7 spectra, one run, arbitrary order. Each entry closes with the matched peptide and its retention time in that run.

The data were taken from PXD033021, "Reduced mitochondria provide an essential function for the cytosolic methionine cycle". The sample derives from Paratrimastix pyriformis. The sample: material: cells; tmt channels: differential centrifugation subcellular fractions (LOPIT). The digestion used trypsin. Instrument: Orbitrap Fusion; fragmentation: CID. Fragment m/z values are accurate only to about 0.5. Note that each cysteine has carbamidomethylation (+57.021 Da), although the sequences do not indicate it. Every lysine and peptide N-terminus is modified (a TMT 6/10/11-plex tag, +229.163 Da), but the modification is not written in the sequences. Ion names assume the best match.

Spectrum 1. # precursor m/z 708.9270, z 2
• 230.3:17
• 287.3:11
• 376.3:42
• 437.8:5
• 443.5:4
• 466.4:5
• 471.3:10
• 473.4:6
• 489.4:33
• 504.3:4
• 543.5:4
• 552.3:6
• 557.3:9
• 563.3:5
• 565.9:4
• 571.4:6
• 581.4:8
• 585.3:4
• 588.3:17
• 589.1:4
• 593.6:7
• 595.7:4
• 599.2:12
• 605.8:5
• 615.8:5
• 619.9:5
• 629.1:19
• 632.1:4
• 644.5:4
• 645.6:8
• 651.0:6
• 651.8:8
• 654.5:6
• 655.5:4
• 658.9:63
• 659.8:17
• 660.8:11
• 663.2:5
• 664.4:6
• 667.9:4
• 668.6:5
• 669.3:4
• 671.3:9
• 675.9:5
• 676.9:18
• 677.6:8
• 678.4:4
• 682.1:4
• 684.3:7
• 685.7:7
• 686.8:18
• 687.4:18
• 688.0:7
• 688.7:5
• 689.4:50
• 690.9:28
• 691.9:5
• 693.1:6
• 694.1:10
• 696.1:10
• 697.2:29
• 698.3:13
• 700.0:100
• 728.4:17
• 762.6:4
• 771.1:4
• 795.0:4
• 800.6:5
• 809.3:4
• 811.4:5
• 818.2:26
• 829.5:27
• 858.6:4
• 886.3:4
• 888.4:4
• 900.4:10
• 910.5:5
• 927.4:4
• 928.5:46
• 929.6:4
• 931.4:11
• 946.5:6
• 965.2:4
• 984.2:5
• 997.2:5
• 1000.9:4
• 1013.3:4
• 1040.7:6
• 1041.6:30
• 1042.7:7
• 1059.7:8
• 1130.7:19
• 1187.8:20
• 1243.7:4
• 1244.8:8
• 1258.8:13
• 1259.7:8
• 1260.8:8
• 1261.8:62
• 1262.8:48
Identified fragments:
mz,ion
376.3,y1 +K
489.4,y2 +I
588.3,y3 +V
689.4,y4 +T
1130.7,y8
565.9,y8²⁺
287.3,b1 +G
471.3,b3 +PS
599.2,b4 +Q
728.4,b5 +E
829.5,b6 +T
928.5,b7 +V
1041.6,b8 +I
800.6,y5-H2O
581.4,b4-H2O
811.4,b6-H2O
910.5,b7-H2O
700.0,p-H2O²⁺
589.1,y3 M+1
1042.7,b8 M+1
Peptide: GPSQETVIK
Confidence: very strong
RT (min): 66.1

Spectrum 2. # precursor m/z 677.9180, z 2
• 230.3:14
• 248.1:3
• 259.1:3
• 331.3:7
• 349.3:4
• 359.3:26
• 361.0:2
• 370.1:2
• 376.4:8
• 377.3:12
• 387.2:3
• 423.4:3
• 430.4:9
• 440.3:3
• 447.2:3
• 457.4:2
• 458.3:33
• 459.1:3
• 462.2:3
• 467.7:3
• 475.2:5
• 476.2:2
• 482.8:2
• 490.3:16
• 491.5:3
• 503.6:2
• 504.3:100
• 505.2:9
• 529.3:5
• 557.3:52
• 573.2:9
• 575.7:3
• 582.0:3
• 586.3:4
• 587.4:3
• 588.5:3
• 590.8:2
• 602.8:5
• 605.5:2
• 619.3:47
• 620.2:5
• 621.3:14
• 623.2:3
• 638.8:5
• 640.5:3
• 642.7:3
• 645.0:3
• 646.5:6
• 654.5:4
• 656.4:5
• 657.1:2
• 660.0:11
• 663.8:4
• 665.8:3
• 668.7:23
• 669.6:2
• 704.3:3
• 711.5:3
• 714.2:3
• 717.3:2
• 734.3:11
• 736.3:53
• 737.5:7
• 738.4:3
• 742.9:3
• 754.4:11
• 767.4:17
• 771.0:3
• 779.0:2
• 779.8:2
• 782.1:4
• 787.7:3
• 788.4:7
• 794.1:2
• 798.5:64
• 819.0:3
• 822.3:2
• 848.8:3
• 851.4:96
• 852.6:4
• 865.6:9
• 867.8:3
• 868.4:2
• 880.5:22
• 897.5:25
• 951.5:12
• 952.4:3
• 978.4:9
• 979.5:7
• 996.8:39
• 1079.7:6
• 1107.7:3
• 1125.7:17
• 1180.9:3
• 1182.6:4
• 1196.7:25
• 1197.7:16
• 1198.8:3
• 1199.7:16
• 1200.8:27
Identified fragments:
mz,ion
475.2,y4
798.5,y7 +PLI
897.5,y8 +V
996.8,y9 +V
359.3,b1 +E
458.3,b2 +V
557.3,b3 +V
654.5,b4 +P
767.4,b5 +L
951.5,b7 +IA
1079.7,b8 +Q
259.1,y2-NH3
331.3,a1
529.3,a3
880.5,b6 or y8-NH3
668.7,p-H2O²⁺
459.1,b2 M+1
952.4,b7 M+1
Peptide: EVVPLIAQTR
Confidence: very strong
RT (min): 96.9

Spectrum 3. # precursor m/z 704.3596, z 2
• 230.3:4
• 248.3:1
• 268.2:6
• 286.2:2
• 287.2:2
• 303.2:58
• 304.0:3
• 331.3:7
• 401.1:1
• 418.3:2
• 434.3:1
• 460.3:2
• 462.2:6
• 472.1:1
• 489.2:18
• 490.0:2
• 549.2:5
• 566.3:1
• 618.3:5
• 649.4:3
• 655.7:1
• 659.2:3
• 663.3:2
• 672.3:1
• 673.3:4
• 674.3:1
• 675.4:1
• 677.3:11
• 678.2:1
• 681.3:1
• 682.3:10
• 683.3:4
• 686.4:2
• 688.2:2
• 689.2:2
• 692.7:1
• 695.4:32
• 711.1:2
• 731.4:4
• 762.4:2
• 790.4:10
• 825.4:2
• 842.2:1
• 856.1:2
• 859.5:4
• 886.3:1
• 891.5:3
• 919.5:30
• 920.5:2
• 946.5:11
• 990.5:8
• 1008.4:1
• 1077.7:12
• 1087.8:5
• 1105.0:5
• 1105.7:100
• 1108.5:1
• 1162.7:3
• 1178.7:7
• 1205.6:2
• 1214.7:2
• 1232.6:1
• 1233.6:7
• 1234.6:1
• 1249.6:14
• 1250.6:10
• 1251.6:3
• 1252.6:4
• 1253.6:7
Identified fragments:
mz,ion
489.2,y5
618.3,y6 +E
731.4,y7 +L
859.5,y8 +Q
946.5,y9 +S
331.3,b1 +T
462.2,b2 +M
549.2,b3 +S
677.3,b4 +Q
790.4,b5 +L
919.5,b6 +E
990.5,b7 +A
1105.7,b8 +D
1162.7,b9 +G
1233.6,b10 +A
286.2,y3-NH3
649.4,a4
891.5,a6
303.2,y3 or a1
1077.7,y10 or a8
695.4,p-H2O²⁺
490.0,y5 M+1
678.2,b4 M+1
920.5,b6 M+1
1234.6,b10 M+1
Peptide: TMSQLEADGAR
Confidence: very strong
RT (min): 64.0

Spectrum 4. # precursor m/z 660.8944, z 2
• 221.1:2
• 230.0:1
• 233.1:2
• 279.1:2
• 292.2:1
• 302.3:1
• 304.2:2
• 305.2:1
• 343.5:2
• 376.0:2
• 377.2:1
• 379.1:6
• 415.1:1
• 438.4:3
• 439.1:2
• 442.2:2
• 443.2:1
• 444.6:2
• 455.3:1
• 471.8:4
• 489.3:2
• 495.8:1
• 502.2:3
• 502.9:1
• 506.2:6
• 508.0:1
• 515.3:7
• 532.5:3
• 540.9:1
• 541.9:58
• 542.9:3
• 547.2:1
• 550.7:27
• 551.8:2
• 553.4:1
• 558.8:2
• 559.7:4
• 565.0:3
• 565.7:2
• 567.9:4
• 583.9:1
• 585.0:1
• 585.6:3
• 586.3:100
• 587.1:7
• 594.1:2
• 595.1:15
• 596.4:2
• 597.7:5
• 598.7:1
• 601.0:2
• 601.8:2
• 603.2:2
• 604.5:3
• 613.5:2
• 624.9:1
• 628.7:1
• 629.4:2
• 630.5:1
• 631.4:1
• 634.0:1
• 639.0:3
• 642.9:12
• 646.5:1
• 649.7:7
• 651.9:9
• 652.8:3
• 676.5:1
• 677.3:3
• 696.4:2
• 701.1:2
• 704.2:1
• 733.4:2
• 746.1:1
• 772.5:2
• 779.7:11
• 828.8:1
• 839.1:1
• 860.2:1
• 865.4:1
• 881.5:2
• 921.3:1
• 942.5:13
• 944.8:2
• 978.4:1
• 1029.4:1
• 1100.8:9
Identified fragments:
mz,ion
379.1,y4
541.9,y5 +Y
779.7,b5
942.5,b6 +Y
1100.8,b8 +SA
438.4,b2-H2O
651.9,p-H2O²⁺
542.9,y5 M+1
Peptide: LLPLLYSAAM
Confidence: very strong
RT (min): 182.1

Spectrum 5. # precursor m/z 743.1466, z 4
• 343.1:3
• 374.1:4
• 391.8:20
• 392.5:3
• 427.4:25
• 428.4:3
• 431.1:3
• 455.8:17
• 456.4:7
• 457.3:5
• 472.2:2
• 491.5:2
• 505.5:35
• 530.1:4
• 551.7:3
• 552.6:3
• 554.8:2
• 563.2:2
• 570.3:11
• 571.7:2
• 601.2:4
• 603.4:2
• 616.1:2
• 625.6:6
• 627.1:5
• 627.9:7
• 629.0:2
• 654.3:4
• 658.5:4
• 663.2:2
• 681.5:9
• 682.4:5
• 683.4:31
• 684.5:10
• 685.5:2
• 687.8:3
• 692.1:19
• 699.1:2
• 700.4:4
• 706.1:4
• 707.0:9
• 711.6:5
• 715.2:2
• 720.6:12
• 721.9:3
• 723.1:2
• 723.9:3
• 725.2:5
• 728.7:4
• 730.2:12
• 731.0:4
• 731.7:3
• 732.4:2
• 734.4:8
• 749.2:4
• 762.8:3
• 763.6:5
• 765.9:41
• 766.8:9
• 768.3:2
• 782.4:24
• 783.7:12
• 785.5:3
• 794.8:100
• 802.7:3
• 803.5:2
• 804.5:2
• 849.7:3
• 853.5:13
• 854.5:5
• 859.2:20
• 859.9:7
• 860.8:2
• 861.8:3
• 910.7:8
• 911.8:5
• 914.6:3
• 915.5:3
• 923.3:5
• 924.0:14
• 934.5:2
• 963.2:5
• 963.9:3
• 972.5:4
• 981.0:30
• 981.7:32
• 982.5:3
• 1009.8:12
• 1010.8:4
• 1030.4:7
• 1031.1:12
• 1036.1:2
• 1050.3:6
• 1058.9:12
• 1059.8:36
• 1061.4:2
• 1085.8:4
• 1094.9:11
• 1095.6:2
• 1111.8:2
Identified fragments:
mz,ion
765.9,y14²⁺
794.8,y15²⁺ +G
859.2,y16²⁺ +E
981.0,y18²⁺ +DE
1058.9,y20²⁺ +GV
1094.9,y21²⁺ +A
730.2,y21³⁺
570.3,b4
683.4,b5 +L
782.4,b6 +V
391.8,b6²⁺
853.5,b7 +A
427.4,b7²⁺
910.7,b8 +G
1009.8,b9 +V
692.1,b12²⁺ +DEE
720.6,b13²⁺ +G
684.5,b5 M+1
854.5,b7 M+1
911.8,b8 M+1
1010.8,b9 M+1
Peptide: GVALLVAGVDEEGPALFHTDPSGAYVR
Confidence: very strong
RT (min): 143.0

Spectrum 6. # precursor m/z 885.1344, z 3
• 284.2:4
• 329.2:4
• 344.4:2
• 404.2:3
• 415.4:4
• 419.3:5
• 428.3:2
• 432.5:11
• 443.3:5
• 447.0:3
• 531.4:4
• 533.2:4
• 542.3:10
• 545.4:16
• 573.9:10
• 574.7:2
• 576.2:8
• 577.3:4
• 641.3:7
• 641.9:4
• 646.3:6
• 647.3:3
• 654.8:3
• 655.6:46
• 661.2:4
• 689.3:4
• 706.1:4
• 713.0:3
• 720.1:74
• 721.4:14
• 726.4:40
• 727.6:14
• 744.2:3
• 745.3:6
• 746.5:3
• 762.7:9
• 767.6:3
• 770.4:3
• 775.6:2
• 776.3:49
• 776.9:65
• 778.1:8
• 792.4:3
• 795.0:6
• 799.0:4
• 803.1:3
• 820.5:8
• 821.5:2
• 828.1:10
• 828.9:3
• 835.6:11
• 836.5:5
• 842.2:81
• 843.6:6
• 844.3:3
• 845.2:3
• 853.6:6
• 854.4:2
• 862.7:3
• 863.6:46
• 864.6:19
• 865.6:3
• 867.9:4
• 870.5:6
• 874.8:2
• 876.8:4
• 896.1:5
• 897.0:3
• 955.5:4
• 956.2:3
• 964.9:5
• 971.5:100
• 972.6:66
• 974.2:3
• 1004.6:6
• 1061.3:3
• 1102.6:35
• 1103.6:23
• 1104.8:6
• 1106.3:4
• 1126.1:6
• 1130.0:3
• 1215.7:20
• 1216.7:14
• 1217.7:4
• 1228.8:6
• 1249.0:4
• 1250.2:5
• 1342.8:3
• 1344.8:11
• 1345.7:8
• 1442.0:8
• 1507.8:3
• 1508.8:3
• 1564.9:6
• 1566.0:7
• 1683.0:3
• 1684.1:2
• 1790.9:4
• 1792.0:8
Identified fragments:
mz,ion
404.2,y4
533.2,y5 +E
646.3,y6 +I
971.5,y9 +PEV
1102.6,y10 +M
1215.7,y11 +L
1344.8,y12 +E
1507.8,y13 +Y
1564.9,y14 +G
1790.9,y16 +PE
896.1,y16²⁺
1106.3,y20²⁺
344.4,b1 +N
443.3,b2 +V
542.3,b3 +V
726.4,b5 +LA
863.6,b6 +H
432.5,b6²⁺
545.4,b8²⁺ +PE
573.9,b9²⁺ +G
720.1,b11²⁺ +YE
776.3,b12²⁺ +L
1683.0,b13 +M
842.2,b13²⁺
1004.6,b16²⁺ +PEV
1061.3,b17²⁺ +I
415.4,a2
835.6,a6
655.6,b4 or b10²⁺
647.3,y6 M+1
727.6,b5 M+1
864.6,b6 M+1
972.6,y9 M+1
1103.6,y10 M+1
1216.7,y11 M+1
1345.7,y12 M+1
1508.8,y13 M+1
1684.1,b13 M+1
Peptide: NVVLAHPEGYELMPEVIETAGR
Confidence: very strong
RT (min): 123.0

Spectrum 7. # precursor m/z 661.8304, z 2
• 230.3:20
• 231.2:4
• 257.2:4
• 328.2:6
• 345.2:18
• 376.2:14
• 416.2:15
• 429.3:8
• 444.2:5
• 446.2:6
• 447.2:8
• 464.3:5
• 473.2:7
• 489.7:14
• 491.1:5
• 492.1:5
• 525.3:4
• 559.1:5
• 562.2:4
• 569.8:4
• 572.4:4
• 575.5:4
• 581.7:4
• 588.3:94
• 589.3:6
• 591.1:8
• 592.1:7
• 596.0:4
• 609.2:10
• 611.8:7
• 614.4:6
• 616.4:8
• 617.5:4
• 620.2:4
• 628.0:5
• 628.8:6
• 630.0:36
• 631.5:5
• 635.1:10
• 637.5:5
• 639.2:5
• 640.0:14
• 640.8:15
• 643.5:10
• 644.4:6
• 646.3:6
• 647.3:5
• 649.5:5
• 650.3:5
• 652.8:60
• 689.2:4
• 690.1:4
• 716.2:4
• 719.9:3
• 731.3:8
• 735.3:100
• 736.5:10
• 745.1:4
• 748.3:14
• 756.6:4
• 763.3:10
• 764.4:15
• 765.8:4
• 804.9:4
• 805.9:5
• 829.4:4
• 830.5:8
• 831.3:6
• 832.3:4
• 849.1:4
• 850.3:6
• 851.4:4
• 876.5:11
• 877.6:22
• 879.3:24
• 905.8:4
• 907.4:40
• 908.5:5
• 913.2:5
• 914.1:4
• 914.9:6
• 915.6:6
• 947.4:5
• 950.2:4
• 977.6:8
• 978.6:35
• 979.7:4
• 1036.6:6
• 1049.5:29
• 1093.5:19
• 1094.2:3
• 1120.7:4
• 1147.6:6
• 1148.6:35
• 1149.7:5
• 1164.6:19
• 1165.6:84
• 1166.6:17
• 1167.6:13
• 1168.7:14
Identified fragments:
mz,ion
345.2,y3 +AVR
444.2,y4 +V
735.3,y6 +CM
850.3,y7 +D
907.4,y8 +G
416.2,b1 +W
473.2,b2 +G
588.3,b3 +D
748.3,b4 +C
879.3,b5 +M
978.6,b6 +V
1049.5,b7 +A
1148.6,b8 +V
328.2,y3-NH3
652.8,p-H2O²⁺
589.3,b3 M+1
736.5,y6 M+1
908.5,y8 M+1
979.7,b6 M+1
1149.7,b8 M+1
Peptide: WGDCMVAVR
Confidence: very strong
RT (min): 92.5